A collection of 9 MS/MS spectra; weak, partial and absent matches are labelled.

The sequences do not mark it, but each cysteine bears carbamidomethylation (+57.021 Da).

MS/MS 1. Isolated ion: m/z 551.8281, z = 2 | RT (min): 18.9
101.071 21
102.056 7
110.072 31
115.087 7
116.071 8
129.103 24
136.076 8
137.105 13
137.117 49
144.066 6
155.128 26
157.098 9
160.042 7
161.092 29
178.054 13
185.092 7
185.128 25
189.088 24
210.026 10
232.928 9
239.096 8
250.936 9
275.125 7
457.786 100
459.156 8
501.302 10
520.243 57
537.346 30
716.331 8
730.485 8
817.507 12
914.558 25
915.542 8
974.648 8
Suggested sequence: TSPSGK(+8)PATLK(+8)
Est. probability: 0.99
Interpreted peaks: y1-18 at 137.12, y1 at 155.13, SP-28 internal at 157.10, a2 at 161.09, SP internal at 185.09, b2 at 189.09, y9(2+) at 457.79, y10(2+) at 501.30, y5 at 537.35, y7 at 730.49, y8 at 817.51, y9 at 914.56

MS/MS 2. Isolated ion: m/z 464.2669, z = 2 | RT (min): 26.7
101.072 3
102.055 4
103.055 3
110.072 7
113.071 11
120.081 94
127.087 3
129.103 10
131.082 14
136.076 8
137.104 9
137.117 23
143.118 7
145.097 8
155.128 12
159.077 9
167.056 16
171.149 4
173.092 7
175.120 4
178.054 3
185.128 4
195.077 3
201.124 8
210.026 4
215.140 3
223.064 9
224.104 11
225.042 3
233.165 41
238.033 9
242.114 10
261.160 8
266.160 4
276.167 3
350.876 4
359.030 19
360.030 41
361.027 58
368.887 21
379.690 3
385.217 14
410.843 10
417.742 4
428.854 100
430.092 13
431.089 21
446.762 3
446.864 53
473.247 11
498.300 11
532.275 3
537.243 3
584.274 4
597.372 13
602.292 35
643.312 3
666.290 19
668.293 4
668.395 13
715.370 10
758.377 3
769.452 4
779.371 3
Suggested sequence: GTTAVLTEK(+8)
Est. probability: 0.90
Interpreted peaks: imm E at 102.06, a2 at 131.08, y1-18 at 137.12, y1 at 155.13, b2 at 159.08, b3-18 at 242.11, y2-18 at 266.16, y3 at 385.22, y4 at 498.30, y5 at 597.37, y6 at 668.40, y7 at 769.45

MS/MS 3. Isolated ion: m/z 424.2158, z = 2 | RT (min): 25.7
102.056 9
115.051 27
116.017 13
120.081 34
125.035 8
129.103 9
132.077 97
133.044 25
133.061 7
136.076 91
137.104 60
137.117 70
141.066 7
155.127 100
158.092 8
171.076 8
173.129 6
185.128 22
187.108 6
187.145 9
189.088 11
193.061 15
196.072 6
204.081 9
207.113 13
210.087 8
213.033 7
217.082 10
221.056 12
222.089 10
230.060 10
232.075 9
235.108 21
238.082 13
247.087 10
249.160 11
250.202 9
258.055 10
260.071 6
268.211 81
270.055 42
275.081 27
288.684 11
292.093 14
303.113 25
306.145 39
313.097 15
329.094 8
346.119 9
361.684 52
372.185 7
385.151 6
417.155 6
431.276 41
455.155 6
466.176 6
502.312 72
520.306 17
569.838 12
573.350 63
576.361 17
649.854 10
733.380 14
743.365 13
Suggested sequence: NCAAYLK(+8)
Est. probability: 0.99
Interpreted peaks: imm C(cam) at 133.04, imm Y at 136.08, y1-18 at 137.12, y1 at 155.13, a2 at 247.09, y2-18 at 250.20, b2-17 at 258.06, y2 at 268.21, b2 at 275.08, CAA internal at 303.11, AAY internal at 306.15, b3-17 at 329.09, b3 at 346.12, b4 at 417.16, y3 at 431.28, CAAY internal at 466.18, y4 at 502.31, y5 at 573.35, y6 at 733.38

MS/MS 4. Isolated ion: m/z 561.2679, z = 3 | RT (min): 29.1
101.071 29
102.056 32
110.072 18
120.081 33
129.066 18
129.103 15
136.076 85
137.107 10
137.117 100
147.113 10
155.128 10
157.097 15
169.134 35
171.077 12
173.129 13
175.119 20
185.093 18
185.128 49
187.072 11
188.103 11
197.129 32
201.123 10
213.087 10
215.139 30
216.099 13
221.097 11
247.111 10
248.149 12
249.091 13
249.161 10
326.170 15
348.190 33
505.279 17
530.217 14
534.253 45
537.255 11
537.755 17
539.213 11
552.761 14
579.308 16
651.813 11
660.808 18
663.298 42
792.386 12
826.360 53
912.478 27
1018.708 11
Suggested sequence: M(ox)TITEQK(+8)YEGEYR(+10)
Est. probability: 0.99
Interpreted peaks: imm Q at 101.07, imm E at 102.06, imm Y at 136.08, b2-64 at 185.09, y1 at 185.13, a2 at 221.10, b2 at 249.09, y2 at 348.19, y4 at 534.25, y8-17(2+) at 537.26, y10-18(2+) at 651.81, y10(2+) at 660.81, y5 at 663.30, y6 at 826.36

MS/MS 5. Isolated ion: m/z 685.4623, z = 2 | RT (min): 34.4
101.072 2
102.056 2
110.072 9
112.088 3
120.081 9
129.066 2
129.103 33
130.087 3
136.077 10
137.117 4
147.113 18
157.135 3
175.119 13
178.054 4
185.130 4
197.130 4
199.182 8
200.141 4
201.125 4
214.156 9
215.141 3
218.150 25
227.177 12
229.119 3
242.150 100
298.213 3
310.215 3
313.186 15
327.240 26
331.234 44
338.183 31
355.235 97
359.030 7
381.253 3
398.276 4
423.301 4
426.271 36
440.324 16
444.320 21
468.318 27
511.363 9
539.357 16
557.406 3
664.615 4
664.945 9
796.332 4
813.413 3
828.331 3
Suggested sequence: unidentified

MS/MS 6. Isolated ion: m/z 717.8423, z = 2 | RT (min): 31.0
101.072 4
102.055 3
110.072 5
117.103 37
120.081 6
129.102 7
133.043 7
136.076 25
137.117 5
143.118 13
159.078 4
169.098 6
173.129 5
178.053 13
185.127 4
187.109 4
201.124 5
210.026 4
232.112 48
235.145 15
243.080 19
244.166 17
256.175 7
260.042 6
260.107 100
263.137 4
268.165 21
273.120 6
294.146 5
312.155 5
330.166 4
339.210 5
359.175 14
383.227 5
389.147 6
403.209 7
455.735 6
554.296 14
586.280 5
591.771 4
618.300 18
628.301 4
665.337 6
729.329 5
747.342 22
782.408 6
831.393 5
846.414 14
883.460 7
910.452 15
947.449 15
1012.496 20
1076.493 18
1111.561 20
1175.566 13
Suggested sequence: VCVETVESGAM(ox)TK(+8)
Est. probability: 0.99
Interpreted peaks: imm E at 102.06, imm C(cam) at 133.04, y1-18 at 137.12, TV-28 internal at 173.13, TV internal at 201.12, a2 at 232.11, y2 at 256.18, b2 at 260.11, VET-18 internal at 312.16, VET internal at 330.17, y3-64 at 339.21, b3 at 359.18, CVE internal at 389.15, y3 at 403.21, y6 at 618.30, y7-18 at 729.33, y7 at 747.34, y8-64 at 782.41, y8 at 846.41, y9-64 at 883.46, y9 at 947.45, y10-64 at 1012.50, y10 at 1076.49, y11 at 1175.57

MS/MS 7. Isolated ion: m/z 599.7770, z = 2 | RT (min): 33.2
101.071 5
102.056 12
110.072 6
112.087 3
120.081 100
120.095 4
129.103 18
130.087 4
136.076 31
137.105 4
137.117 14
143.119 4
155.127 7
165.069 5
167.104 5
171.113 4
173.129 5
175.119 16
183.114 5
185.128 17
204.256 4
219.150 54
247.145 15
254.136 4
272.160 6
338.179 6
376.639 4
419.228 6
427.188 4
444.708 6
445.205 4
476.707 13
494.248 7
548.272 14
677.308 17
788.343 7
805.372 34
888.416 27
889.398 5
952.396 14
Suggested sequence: FVM(ox)QEEFSR(+10)
Est. probability: 0.99
Interpreted peaks: imm Q at 101.07, imm E at 102.06, imm F at 120.08, y1 at 185.13, a2 at 219.15, b2 at 247.15, y2 at 272.16, y3 at 419.23, y7-64(2+) at 444.71, y7(2+) at 476.71, y4 at 548.27, y5 at 677.31, y6-17 at 788.34, y6 at 805.37, y7-64 at 888.42

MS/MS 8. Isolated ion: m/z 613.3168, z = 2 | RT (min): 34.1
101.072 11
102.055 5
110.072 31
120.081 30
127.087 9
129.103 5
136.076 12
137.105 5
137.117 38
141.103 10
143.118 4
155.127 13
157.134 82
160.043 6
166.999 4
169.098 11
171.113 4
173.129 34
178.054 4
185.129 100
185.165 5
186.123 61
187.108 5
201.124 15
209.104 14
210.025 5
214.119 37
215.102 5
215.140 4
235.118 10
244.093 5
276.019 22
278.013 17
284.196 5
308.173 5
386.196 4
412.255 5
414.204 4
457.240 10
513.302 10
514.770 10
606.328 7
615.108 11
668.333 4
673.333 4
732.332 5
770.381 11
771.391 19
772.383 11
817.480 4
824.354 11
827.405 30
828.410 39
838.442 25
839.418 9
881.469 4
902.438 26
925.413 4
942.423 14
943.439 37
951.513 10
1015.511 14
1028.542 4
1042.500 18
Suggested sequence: ALVDGPCTQVR(+10)
Est. probability: 0.99
Interpreted peaks: imm Q at 101.07, a2 at 157.13, b2 at 185.13, b3 at 284.20, y3 at 412.26, y7(2+) at 414.20, y4 at 513.30, y5 at 673.33, y6 at 770.38, y7 at 827.41, b9-17 at 925.41, b9 at 942.42

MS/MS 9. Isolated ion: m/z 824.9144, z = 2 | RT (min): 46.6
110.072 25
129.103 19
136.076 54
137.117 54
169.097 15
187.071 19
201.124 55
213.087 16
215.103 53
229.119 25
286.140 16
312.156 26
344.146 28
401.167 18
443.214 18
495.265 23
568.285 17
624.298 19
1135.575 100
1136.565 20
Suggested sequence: VDIDAPDVSIEGPDAK(+8)
Est. probability: 0.90
Interpreted peaks: y1-18 at 137.12, AP internal at 169.10, DA internal at 187.07, SI internal at 201.12, PD internal at 213.09, b2 at 215.10, DI internal at 229.12, PDV internal at 312.16, DID internal at 344.15, b4 at 443.21, y5 at 495.27, y11(2+) at 568.29, y6 at 624.30, y11 at 1135.58

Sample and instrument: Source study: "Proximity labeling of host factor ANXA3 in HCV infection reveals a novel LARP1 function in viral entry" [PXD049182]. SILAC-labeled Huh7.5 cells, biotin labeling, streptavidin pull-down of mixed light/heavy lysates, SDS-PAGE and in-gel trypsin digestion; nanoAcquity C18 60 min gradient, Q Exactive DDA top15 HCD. Conditions of this sample: organism: Homo sapiens; hepatitis C virus; strain: Huh7.5; material: cell lysate streptavidin pull-down; extract: biotinylated proteins, streptavidin enrichment, in-gel trypsin digest. Digestion: trypsin. Which instrument and fragmentation? Q Exactive and HCD.